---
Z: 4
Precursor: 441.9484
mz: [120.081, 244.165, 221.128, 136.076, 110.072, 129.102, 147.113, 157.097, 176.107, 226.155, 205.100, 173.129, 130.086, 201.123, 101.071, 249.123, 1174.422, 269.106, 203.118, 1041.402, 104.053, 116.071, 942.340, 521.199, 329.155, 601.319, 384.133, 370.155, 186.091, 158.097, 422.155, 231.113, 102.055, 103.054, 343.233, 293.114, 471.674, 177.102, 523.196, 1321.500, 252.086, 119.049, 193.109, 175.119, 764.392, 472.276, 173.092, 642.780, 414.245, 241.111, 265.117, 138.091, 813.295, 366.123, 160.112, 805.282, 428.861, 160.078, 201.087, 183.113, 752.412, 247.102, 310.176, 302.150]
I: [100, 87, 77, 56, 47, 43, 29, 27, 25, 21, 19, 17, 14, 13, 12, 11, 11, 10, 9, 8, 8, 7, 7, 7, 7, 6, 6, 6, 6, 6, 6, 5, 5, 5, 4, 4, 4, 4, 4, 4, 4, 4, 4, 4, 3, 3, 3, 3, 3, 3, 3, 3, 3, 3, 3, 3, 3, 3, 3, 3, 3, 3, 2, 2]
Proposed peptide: TFTMHMDHYEEVPK
ID confidence: 99%
Also possible: -
Modified residues: none
Monoisotopic mass: 1763.7647 Da
Share of listed intensity explained: 69%
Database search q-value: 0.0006
Protein: Elongation factor G (fusA, P80868)
Residues: 666-679
Protein's organism: Bacillus subtilis
Observed mass: 1763.764 Da
Interpreted peaks:
* 120.081 = immonium F
* 244.165 = y2+
* 221.128 = a2+
* 136.076 = immonium Y
* 110.072 = immonium H
* 129.102 = y1-H2O+
* 147.113 = y1+
* 226.155 = y2-H2O+
* 130.086 = y1-NH3+
* 249.123 = b2+
* 269.106 = internal MH
* 104.053 = immonium M
* 601.319 = y5+
* 384.133 = internal HMD
* 370.155 = internal TMH
* 422.155 = internal YEE
* 231.113 = b2-H2O+
* 102.055 = immonium E
* 343.233 = y3+
* 293.114 = internal YE
* 472.276 = y4+
* 642.780 = y10++
* 241.111 = internal MH-CO
* 265.117 = internal YE-CO
* 428.861 = y10+++

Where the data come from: Source organism: Bacillus subtilis subsp. subtilis str. 168. Sample details: strain: 168. Proteins were cut into peptides with trypsin. Which instrument? Q Exactive.